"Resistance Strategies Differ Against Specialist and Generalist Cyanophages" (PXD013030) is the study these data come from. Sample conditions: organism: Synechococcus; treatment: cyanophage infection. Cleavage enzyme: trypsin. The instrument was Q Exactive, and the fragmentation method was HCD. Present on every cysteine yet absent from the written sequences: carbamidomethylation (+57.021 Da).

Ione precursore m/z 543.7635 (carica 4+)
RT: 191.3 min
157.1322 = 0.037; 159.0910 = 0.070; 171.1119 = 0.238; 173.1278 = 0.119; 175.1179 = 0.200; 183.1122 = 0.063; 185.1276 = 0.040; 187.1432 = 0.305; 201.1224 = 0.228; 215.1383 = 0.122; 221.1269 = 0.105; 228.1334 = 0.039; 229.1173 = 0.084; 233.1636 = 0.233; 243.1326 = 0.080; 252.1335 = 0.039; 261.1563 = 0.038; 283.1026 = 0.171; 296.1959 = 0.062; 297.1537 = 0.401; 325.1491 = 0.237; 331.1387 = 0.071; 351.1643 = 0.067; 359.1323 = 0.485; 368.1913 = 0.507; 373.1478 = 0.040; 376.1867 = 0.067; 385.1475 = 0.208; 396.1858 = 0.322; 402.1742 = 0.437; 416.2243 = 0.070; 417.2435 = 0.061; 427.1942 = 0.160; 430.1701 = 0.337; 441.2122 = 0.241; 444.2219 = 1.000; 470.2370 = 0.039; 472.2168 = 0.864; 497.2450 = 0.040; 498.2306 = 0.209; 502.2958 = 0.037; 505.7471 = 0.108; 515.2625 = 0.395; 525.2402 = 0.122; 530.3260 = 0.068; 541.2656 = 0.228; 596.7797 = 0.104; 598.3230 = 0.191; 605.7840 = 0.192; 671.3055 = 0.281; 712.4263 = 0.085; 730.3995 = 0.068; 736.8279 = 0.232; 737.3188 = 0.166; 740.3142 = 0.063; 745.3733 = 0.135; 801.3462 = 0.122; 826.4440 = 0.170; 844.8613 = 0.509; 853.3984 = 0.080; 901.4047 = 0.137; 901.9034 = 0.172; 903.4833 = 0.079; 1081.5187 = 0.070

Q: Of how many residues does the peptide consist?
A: 20 residues long.

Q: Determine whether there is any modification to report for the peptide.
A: No modifications to list.

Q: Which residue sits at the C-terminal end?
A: Arginine (R)

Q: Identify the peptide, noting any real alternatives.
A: AVVTLSEMMEAGAHFGHQTR
Reliability: 95%
Not ruled out: none in contention

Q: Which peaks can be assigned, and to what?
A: 171.1119 b2 | 175.1179 y1 | 505.7471 y9(2+) | 541.2656 y10(2+) | 596.7797 y11-H2O(2+) | 605.7840 y11(2+) | 671.3055 y12(2+) | 736.8279 y13(2+) | 745.3733 y6 | 801.3462 y14(2+) | 844.8613 y15(2+) | 901.4047 y16(2+) | 901.9034 y16(2+)+i | 1081.5187 y10

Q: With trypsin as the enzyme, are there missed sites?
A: There are none.

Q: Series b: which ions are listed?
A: b2.

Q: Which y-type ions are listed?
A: y1, y6, y9, y10, y11, y12, y13, y14, y15 and y16.